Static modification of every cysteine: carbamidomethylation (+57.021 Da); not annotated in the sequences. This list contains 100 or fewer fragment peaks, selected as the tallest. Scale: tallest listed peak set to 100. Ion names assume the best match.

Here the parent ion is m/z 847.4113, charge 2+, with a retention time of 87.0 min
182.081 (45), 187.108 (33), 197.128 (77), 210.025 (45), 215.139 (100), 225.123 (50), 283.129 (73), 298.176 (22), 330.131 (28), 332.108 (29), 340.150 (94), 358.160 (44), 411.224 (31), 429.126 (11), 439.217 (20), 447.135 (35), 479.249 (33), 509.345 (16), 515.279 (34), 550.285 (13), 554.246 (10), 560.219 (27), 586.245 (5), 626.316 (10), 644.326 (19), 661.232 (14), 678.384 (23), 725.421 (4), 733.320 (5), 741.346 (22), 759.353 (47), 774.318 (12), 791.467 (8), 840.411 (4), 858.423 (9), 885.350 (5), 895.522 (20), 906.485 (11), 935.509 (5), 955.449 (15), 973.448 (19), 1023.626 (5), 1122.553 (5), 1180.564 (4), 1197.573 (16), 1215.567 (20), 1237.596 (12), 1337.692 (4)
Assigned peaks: 182.08: y1 | 283.13: y2 | 479.25: y4 | 550.29: y5 | 678.38: y6 | 791.47: y7 | 906.49: y8 | 1122.55: y10 | 1237.60: y11 | 358.16: b3 | 1215.57: b11 | 225.12: b2-H2O | 340.15: b3-H2O | 439.22: b4-H2O | 554.25: b5-H2O | 885.35: b8-H2O | 1197.57: b11-H2O | 215.14: a2 | 197.13: int PV | 298.18: int PVT | 330.13: int DVD | 332.11: int DSE | 447.14: int DSED
Ranked matches:
1. EIDVDSEDLKAPVTY 99%
Modifications: none; Calculated monoisotopic mass: 1692.8094 Da; Mass error: -0.8 ppm; Share of listed intensity explained: 65%; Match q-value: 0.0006; Precursor neutral mass: 1692.808 Da

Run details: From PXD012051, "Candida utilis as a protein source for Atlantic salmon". Organism of origin: Salmo salar. Recorded for this sample: material: blood plasma. The proteins had been digested by trypsin. The instrument in this experiment was Q Exactive.